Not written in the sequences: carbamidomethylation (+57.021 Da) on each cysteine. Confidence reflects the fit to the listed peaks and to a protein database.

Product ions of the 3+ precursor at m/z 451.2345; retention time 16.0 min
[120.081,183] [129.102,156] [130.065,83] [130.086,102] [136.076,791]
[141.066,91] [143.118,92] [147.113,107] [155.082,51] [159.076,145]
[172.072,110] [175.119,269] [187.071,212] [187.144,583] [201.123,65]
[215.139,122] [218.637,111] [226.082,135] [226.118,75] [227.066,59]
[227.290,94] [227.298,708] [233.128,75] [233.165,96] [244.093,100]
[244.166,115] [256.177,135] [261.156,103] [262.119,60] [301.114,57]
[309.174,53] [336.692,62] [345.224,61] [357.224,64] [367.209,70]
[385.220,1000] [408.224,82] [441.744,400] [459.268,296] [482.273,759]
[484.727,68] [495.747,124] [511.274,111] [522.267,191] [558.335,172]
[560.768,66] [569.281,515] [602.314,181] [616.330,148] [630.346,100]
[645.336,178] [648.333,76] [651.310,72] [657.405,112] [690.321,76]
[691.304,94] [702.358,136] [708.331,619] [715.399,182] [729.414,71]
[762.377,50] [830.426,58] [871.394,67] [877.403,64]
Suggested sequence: TLFLDNHQAHR
Confidence: 0.99
Chemical formula: C59H90N20O17; Explained intensity: 19%; Source protein: Integrin alpha-8 (ITGA8, P53708); Protein's organism: Homo sapiens; Order taken from the database: T1-L2, Q8-H10
Interpreted peaks:
- immonium F, 120.081
- y1, 175.119
- a2, 187.144
- b2, 215.139
- y8^2, 495.747
- y4, 511.274
- y9-NH3^2, 560.768
- y9^2, 569.281
- y5, 648.333
- y6, 762.377
- y7, 877.403
Looks chimeric with: QDVVNAVR (2+), giving b2 244.093, y3 345.224, y4 459.268, y5 558.335, y6 657.405

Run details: The analysed material came from Homo sapiens. Tissue was pulverised and extracted in RIPA buffer. EVs were isolated by collagenase digestion, size exclusion chromatography and density gradient ultracentrifugation. Digestion used the PreOmics iST kit (Lys-C/trypsin). Label-free LC-MS/MS was run on an Orbitrap Exploris 480. The proteins were cleaved with trypsin. Fragmentation by HCD; spectra measured on Orbitrap Exploris 480.